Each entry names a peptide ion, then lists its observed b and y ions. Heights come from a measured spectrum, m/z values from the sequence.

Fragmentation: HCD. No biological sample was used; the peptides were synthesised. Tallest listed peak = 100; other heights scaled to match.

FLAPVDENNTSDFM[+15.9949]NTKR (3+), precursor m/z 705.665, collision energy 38
- 175.119: 46.0 (y1)
- 261.160: 100.0 (b2)
- 303.214: 11.0 (y2)
- 332.197: 8.0 (b3)
- 404.262: 10.0 (y3)
- 406.708: 4.0 (y6²⁺)
- 464.221: 1.0 (y7²⁺)
- 518.305: 20.0 (y4)
- 558.261: 3.0 (y9²⁺)
- 665.340: 9.0 (y5)
- 672.304: 4.0 (y11²⁺)
- 736.825: 1.0 (y12²⁺)
- 794.339: 6.0 (y13²⁺)
- 812.408: 21.0 (y6)
- 843.873: 4.0 (y14²⁺)
- 892.399: 3.0 (y15²⁺)
- 927.435: 13.0 (y7)
- 1014.467: 19.0 (y8)
- 1115.515: 9.0 (y9)
- 1229.558: 5.0 (y10)
- 1343.601: 4.0 (y11)
- 1472.643: 2.0 (y12)

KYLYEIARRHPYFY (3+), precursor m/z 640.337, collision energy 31
- 182.081: 6.0 (y1)
- 292.166: 2.0 (b2)
- 329.150: 3.0 (y2)
- 405.250: 1.0 (b3)
- 589.266: 3.0 (y4)
- 611.828: 8.0 (y9²⁺)
- 676.349: 7.0 (y10²⁺)
- 726.325: 1.0 (y5)
- 757.881: 23.0 (y11²⁺)
- 814.423: 76.0 (y12²⁺)
- 882.426: 1.0 (y6)
- 895.954: 100.0 (y13²⁺)

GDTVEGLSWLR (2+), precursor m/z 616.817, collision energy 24
- 173.056: 2.0 (b2)
- 175.119: 7.0 (y1)
- 274.103: 28.0 (b3)
- 288.203: 7.0 (y2)
- 373.172: 14.0 (b4)
- 474.282: 12.0 (y3)
- 480.269: 6.0 (y8²⁺)
- 502.214: 9.0 (b5)
- 530.793: 6.0 (y9²⁺)
- 559.236: 2.0 (b6)
- 561.314: 38.0 (y4)
- 672.320: 6.0 (b7)
- 674.398: 11.0 (y5)
- 731.420: 74.0 (y6)
- 759.352: 2.0 (b8)
- 860.462: 100.0 (y7)
- 959.531: 13.0 (y8)
- 1060.579: 2.0 (y9)

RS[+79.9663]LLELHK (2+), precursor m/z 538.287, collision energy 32
- 147.113: 46.0 (y1)
- 284.172: 64.0 (y2)
- 324.107: 17.0 (b2)
- 397.256: 36.0 (y3)
- 465.234: 33.0 (b7²⁺)
- 526.298: 11.0 (y4)
- 550.275: 16.0 (b4)
- 639.382: 5.0 (y5)
- 679.317: 59.0 (b5)
- 752.466: 12.0 (y6)
- 792.402: 100.0 (b6)
- 929.460: 20.0 (b7)

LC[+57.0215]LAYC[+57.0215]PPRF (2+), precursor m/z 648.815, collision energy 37
- 166.086: 12.0 (y1)
- 274.122: 96.0 (b2)
- 322.187: 5.0 (y2)
- 387.206: 17.0 (b3)
- 419.240: 9.0 (y3)
- 458.243: 4.0 (b4)
- 516.293: 71.0 (y4)
- 676.324: 48.0 (y5)
- 839.387: 69.0 (y6)
- 910.424: 100.0 (y7)
- 1023.508: 88.0 (y8)
- 1183.539: 10.0 (y9)

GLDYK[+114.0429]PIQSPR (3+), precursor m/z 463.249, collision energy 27
- 136.589: 1.0 (y2²⁺)
- 171.113: 19.0 (b2)
- 175.119: 5.0 (y1)
- 272.172: 7.0 (y2)
- 286.140: 13.0 (b3)
- 349.203: 13.0 (y6²⁺)
- 359.204: 27.0 (y3)
- 394.701: 2.0 (b6²⁺)
- 449.203: 2.0 (b4)
- 470.272: 18.0 (y7²⁺)
- 487.262: 55.0 (y4)
- 551.804: 5.0 (y8²⁺)
- 600.346: 11.0 (y5)
- 609.317: 3.0 (y9²⁺)
- 691.341: 9.0 (b5)
- 697.399: 100.0 (y6)
- 788.394: 4.0 (b6)
- 901.478: 2.0 (b7)
- 939.537: 3.0 (y7)

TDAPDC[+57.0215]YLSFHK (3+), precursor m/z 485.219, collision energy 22
- 147.113: 3.0 (y1)
- 217.082: 36.0 (b2)
- 284.172: 2.0 (y2)
- 288.119: 9.0 (b3)
- 316.182: 2.0 (y5²⁺)
- 431.240: 2.0 (y3)
- 477.729: 2.0 (y7²⁺)
- 518.272: 12.0 (y4)
- 535.242: 4.0 (y8²⁺)
- 583.769: 82.0 (y9²⁺)
- 619.287: 100.0 (y10²⁺)
- 631.356: 6.0 (y5)
- 660.229: 3.0 (b6)
- 676.801: 26.0 (y11²⁺)
- 794.420: 3.0 (y6)
- 823.293: 3.0 (b7)
- 954.450: 2.0 (y7)
- 1069.477: 1.0 (y8)

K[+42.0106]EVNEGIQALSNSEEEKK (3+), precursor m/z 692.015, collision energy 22
- 147.113: 5.0 (y1)
- 275.208: 2.0 (y2)
- 300.155: 27.0 (b2)
- 399.224: 11.0 (b3)
- 406.711: 9.0 (b7²⁺)
- 470.740: 11.0 (b8²⁺)
- 475.725: 3.0 (y8²⁺)
- 506.259: 14.0 (b9²⁺)
- 562.801: 4.0 (b10²⁺)
- 631.815: 4.0 (y11²⁺)
- 699.331: 3.0 (b6)
- 716.868: 9.0 (y13²⁺)
- 781.389: 10.0 (y14²⁺)
- 812.415: 4.0 (b7)
- 838.410: 42.0 (y15²⁺)
- 863.411: 3.0 (y7)
- 887.945: 100.0 (y16²⁺)
- 940.473: 4.0 (b8)
- 950.443: 16.0 (y8)
- 952.466: 11.0 (y17²⁺)
- 1011.511: 4.0 (b9)
- 1063.527: 4.0 (y9)
- 1134.564: 8.0 (y10)

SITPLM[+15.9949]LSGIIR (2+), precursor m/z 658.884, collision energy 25
- 175.119: 1.0 (y1)
- 201.123: 18.0 (b2)
- 288.203: 2.0 (y2)
- 302.171: 15.0 (b3)
- 458.309: 2.0 (y4)
- 459.776: 2.0 (y8²⁺)
- 508.302: 100.0 (y9²⁺)
- 545.341: 4.0 (y5)
- 558.826: 66.0 (y10²⁺)
- 658.425: 4.0 (y6)
- 805.460: 4.0 (y7)
- 918.544: 2.0 (y8)
- 1015.597: 23.0 (y9)
- 1116.645: 6.0 (y10)

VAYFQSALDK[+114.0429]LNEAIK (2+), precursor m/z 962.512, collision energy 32
- 147.113: 22.0 (y1)
- 171.113: 24.0 (b2)
- 260.197: 16.0 (y2)
- 331.234: 13.0 (y3)
- 334.176: 69.0 (b3)
- 460.277: 16.0 (y4)
- 481.245: 15.0 (b4)
- 574.320: 35.0 (y5)
- 609.303: 7.0 (b5)
- 687.404: 27.0 (y6)
- 767.372: 8.0 (b7)
- 795.928: 7.0 (y13²⁺)
- 877.460: 13.0 (y14²⁺)
- 929.541: 41.0 (y7)
- 1044.568: 56.0 (y8)
- 1157.652: 51.0 (y9)
- 1228.690: 52.0 (y10)
- 1315.722: 100.0 (y11)
- 1443.780: 21.0 (y12)
- 1590.849: 12.0 (y13)

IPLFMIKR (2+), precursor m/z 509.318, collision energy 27
- 175.119: 3.0 (y1)
- 211.144: 10.0 (b2)
- 324.228: 2.0 (b3)
- 404.249: 4.0 (y6²⁺)
- 416.298: 2.0 (y3)
- 452.775: 100.0 (y7²⁺)
- 547.338: 6.0 (y4)
- 694.407: 14.0 (y5)
- 807.491: 13.0 (y6)
- 904.544: 9.0 (y7)

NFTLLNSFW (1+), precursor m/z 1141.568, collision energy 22
- 262.119: 10.0 (b2)
- 352.166: 12.0 (y2)
- 363.166: 19.0 (b3)
- 439.198: 5.0 (y3)
- 476.250: 60.0 (b4)
- 553.241: 24.0 (y4)
- 589.334: 81.0 (b5)
- 666.325: 59.0 (y5)
- 703.377: 52.0 (b6)
- 779.409: 22.0 (y6)
- 790.409: 100.0 (b7)
- 880.456: 23.0 (y7)
- 937.478: 86.0 (b8)
- 1027.525: 7.0 (y8)

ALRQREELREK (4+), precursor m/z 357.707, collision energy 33
- 147.113: 20.3 (y1)
- 185.128: 9.5 (b2)
- 273.174: 43.2 (y4²⁺)
- 276.155: 4.1 (y2)
- 313.198: 23.0 (b5²⁺)
- 337.695: 2.7 (y5²⁺)
- 341.230: 13.5 (b3)
- 363.200: 4.1 (y8³⁺)
- 377.720: 32.4 (b6²⁺)
- 384.891: 67.6 (b9³⁺)
- 402.217: 4.1 (y6²⁺)
- 415.234: 36.5 (y9³⁺)
- 427.906: 21.6 (b10³⁺)
- 432.257: 31.1 (y3)
- 442.241: 100.0 (b7²⁺)
- 452.928: 14.9 (y10³⁺)
- 469.288: 6.8 (b4)
- 498.783: 21.6 (b8²⁺)
- 544.296: 24.3 (y8²⁺)
- 545.341: 18.9 (y4)
- 641.355: 4.1 (b10²⁺)
- 674.383: 9.5 (y5)
- 803.426: 6.8 (y6)

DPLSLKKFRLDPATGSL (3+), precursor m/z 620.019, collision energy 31
- 132.102: 100.0 (y1)
- 213.087: 15.0 (b2)
- 219.134: 75.0 (y2)
- 276.155: 10.0 (y3)
- 326.171: 11.0 (b3)
- 377.203: 8.0 (y4)
- 413.203: 14.0 (b4)
- 526.287: 5.0 (b5)
- 543.327: 2.0 (b9²⁺)
- 545.293: 11.0 (y6)
- 599.869: 23.0 (b10²⁺)
- 654.382: 3.0 (b6)
- 657.382: 65.0 (b11²⁺)
- 705.909: 6.0 (b12²⁺)
- 723.427: 1.0 (y13²⁺)
- 741.427: 59.0 (b13²⁺)
- 766.943: 5.0 (y14²⁺)
- 791.951: 42.0 (b14²⁺)
- 820.462: 88.0 (b15²⁺)
- 823.485: 4.0 (y15²⁺)
- 863.978: 89.0 (b16²⁺)
- 1198.731: 3.0 (b10)
- 1313.758: 7.0 (b11)